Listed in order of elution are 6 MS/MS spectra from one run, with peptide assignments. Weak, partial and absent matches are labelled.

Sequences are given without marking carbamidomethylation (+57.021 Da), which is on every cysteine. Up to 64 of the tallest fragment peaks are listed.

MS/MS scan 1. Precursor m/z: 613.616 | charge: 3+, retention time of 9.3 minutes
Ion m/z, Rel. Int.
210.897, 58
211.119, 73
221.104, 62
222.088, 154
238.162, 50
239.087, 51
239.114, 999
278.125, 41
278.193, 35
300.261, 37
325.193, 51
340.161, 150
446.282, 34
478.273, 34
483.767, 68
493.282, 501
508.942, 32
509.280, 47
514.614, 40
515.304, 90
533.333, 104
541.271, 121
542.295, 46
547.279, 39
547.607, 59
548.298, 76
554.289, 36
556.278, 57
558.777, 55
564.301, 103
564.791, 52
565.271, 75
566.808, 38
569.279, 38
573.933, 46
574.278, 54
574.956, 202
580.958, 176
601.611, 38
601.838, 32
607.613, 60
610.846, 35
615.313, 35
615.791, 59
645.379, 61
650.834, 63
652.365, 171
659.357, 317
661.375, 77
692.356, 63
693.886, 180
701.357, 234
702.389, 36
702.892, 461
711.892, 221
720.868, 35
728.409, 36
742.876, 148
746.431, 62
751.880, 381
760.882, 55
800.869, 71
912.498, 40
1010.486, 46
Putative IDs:
1. THTTALAGR[+6.0201]S[+79.9663]PS[+79.9663]PASGR[+6.0201] (prob. 0.80)
2. something unlisted (prob. 0.20)
Assigned peaks:
b2 239.114
y5 493.282
y15-H3PO4^2+ 751.880
y7-H3PO4 659.357
y14-H3PO4^2+ 701.357
precursor-H3PO4^3+ 580.958
b3 340.161
a2 211.119
y15^2+ 800.869
y13-H3PO4^2+ 650.834
b2-H2O 221.104
precursor-H2O^3+ 607.613
y11-H3PO4^2+ 558.777
y3 325.193
y2 238.162
y12-H3PO4^2+ 615.313

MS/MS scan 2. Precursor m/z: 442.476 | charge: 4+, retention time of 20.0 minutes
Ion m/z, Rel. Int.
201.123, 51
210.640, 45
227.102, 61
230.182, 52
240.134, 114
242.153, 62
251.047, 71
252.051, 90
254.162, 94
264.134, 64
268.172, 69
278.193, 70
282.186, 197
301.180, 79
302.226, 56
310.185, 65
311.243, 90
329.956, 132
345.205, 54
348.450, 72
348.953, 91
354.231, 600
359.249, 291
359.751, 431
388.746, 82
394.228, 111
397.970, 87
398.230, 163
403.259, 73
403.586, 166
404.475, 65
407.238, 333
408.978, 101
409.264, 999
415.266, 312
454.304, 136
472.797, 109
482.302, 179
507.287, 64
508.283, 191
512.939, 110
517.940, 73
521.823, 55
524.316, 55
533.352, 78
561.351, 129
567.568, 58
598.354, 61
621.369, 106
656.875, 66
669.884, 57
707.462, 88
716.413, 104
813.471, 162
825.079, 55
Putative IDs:
1. QS[+79.9663]PGSTSPK[+4.0251]PPHTLSR[+6.0201] (prob. 0.45)
2. QSPGSTS[+79.9663]PK[+4.0251]PPHTLSR[+6.0201] (prob. 0.20)
3. QSPGS[+79.9663]TSPK[+4.0251]PPHTLSR[+6.0201] (prob. 0.10)
4. something unlisted (prob. 0.25)
The peaks do not settle the modification site.
Assigned peaks for the leading candidate:
y7^2+ 407.238
y4 482.302
y7-H2O^2+ 398.230
y7 813.471
y6 716.413
y5-H2O^2+ 301.180
y2 268.172
y5^2+ 310.185
y9^2+ 521.823

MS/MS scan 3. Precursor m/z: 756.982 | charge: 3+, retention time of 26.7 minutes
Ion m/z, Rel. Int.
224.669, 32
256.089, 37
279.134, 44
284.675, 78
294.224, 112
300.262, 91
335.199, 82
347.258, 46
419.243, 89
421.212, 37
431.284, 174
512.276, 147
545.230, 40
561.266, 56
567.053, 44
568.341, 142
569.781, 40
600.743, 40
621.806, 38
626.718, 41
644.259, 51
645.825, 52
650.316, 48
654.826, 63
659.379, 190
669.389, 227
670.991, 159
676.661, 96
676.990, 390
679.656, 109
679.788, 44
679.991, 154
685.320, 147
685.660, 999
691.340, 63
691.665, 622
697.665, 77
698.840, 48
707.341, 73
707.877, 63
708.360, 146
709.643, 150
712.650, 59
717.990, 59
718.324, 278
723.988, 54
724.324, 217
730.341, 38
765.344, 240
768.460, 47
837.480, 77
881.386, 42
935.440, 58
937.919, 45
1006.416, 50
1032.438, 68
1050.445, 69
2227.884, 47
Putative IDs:
1. R[+6.0201]EEQTDTS[+79.9663]DGES[+79.9663]VTHHIR[+6.0201] (prob. 0.65)
2. R[+6.0201]EEQTDT[+79.9663]SDGES[+79.9663]VTHHIR[+6.0201] (prob. 0.30)
The peaks do not settle the modification site.
Assigned peaks for the leading candidate:
b6 765.344
y5 669.389
precursor-H3PO4^3+ 724.324
y3 431.284
y9-H3PO4^2+ 512.276
y4 568.341
y2 294.224
y7-H3PO4^2+ 419.243
y5^2+ 335.199
y4^2+ 284.675
y7-H3PO4 837.480
b9-H3PO4 1050.445
y7 935.440
y9^2+ 561.266
b5 650.316
y6 768.460
y10-H3PO4^2+ 569.781
b3 421.212

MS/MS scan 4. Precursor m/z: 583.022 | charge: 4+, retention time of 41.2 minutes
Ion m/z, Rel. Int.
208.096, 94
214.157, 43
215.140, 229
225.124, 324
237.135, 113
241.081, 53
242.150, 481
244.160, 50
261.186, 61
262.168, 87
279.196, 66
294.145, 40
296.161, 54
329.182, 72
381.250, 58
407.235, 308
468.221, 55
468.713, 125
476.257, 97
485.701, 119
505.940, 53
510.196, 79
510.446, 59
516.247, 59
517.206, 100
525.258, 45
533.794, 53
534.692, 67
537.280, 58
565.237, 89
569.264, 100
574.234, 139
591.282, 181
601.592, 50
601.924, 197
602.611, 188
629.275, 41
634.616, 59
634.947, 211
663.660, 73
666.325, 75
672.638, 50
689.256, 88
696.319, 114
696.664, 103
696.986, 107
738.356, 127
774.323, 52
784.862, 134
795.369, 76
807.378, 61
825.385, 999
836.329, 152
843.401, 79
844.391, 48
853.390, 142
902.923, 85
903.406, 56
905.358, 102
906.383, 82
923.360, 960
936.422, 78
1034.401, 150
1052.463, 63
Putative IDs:
1. EIAIVHS[+79.9663]DAEK[+4.0251]EQEEEEQK[+4.0251] (prob. 0.99)
Assigned peaks:
b2-H2O 225.124
a2 215.140
y15^3+ 634.947
y14^3+ 601.924
y14-H3PO4^2+ 853.390
y13-H3PO4^2+ 784.862
y17^3+ 696.319
y2-NH3 262.168
y15-H3PO4^2+ 902.923
y7-NH3 906.383
y6 795.369
y5 666.325
y2 279.196
y8 1052.463
y2-H2O 261.186
y4 537.280
b3-H2O 296.161
y16^3+ 672.638

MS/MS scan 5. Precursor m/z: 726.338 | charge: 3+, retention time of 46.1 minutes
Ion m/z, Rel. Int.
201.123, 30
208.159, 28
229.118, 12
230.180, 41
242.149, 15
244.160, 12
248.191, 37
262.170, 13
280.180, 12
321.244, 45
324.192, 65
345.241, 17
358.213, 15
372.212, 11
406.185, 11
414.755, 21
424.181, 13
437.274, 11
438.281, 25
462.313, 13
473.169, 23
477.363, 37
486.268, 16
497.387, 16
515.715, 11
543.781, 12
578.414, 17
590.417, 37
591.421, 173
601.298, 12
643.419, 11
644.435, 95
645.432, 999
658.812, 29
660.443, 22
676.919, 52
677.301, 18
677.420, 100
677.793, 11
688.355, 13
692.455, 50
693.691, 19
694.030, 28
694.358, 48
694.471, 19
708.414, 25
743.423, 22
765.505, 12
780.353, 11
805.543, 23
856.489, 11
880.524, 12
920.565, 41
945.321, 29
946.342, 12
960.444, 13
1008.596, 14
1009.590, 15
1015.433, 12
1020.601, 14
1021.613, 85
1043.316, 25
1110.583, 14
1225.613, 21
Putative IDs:
1. GK[+4.0251]S[+79.9663]ES[+79.9663]QM[+15.9949]DITDINTPK[+4.0251]PK[+4.0251] (prob. 0.90)
Assigned peaks:
y9 1021.613
y6 692.455
y8 920.565
y2-H2O 230.180
y4 477.363
y2 248.191
b8 1043.316
b8-H3PO4^2+ 473.169
y7 805.543
y5 578.414

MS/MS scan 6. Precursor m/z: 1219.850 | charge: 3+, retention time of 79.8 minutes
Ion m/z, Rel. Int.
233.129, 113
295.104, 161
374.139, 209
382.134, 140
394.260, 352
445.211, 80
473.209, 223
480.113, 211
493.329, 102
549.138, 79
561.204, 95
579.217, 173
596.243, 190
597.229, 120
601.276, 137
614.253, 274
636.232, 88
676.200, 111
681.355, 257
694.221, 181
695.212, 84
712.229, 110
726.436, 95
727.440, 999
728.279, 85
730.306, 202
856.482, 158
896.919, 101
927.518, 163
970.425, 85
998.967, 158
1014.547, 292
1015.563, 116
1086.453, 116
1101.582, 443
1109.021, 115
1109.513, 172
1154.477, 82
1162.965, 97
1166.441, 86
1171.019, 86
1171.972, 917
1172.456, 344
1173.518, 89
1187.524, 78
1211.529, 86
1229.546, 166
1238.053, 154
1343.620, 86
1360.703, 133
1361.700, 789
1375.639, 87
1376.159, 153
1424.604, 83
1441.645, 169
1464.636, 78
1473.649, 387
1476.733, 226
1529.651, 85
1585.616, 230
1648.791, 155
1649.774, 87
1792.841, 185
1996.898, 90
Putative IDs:
1. QGS[+79.9663]GSSQPM[+15.9949]EVQEGYGFGSGDDPYSSAEPHVSGVK[+4.0251] (prob. 0.55)
2. QGSGS[+79.9663]SQPM[+15.9949]EVQEGYGFGSGDDPYSSAEPHVSGVK[+4.0251] (prob. 0.30)
The peaks do not settle the modification site.
Assigned peaks for the leading candidate:
y7 727.440
y13 1361.700
y11 1101.582
y28^2+ 1473.649
y4 394.260
y10 1014.547
b7-H3PO4 614.253
y13^2+ 681.355
y14 1476.733
int. PM[+15.9949]EV 473.209
b5-NH3 480.113
int. PM[+15.9949]E 374.139
int. PM[+15.9949]EVQE 730.306
y18 1792.841
b7-H2O 694.221
y9 927.518
y8 856.482
y20^2+ 998.967
y16 1648.791
b11-H3PO4 1086.453
b7 712.229
y5 493.329
y18^2+ 896.919
y20 1996.898
y23^2+ 1173.518
b7-NH3 695.212
y28-H2O^2+ 1464.636

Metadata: Derived from Homo sapiens. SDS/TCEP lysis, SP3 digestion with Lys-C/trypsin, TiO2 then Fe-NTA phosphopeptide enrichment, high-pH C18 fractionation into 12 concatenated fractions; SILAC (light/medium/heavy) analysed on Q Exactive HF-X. Conditions of this sample: strain: Jurkat (CD22BBz CAR clone) co-incubated with NALM6; material: cells; time: 15 min co-incubation; extract: phosphopeptides (TiO2 and Fe-NTA enrichment); fraction: high pH fraction 5. Protein cleavage by trypsin. How were the spectra acquired? On Q Exactive HF-X, using HCD.